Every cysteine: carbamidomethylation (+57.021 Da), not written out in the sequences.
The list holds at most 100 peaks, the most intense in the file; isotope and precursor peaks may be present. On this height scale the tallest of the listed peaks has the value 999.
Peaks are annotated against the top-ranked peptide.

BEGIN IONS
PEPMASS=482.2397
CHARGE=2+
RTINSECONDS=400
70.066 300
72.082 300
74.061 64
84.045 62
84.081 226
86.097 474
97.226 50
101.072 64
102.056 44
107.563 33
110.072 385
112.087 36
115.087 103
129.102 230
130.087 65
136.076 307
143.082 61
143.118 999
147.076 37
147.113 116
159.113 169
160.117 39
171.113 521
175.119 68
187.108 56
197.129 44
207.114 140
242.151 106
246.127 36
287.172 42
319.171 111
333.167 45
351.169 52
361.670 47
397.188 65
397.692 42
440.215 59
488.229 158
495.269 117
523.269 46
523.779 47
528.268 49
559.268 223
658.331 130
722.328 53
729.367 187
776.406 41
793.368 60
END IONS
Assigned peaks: y1 +K at 147.113; y3 +M[Oxidation]G at 351.169; y4 +H at 488.229; y5 +A at 559.268; y6 +Y at 722.328; y6 2+ at 361.670; y7 +A at 793.368; y7 2+ at 397.188; b2 +GL at 171.113; b3 +A at 242.151; y1-H2O at 129.102; y1-NH3 at 130.087; y2-NH3 at 187.108; y3-CH4SO at 287.172; y5-CH4SO at 495.269; y6-CH4SO at 658.331; y7-CH4SO at 729.367; a2 at 143.118; imm(K-NH3) at 84.081; imm(L/I) at 86.097; imm(H) at 110.072; imm(Y) at 136.076; y7 2+ iso1 at 397.692
Hits:
#1 GLAYAHM[Oxidation]GK (99%)
Error: +0.5 ppm
Share of listed intensity explained: 69%
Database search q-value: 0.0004
Protein: Alkaline phosphatase (MXAN_1389, Q1DCH7)
Position in protein: 486-494
Organism: Myxococcus xanthus

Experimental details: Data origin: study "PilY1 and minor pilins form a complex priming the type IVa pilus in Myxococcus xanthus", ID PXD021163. The sample under study is from Myxococcus xanthus DK 1622. Experimental condition: strain: DK1622 derivative. Digest: trypsin. Acquired on Q Exactive.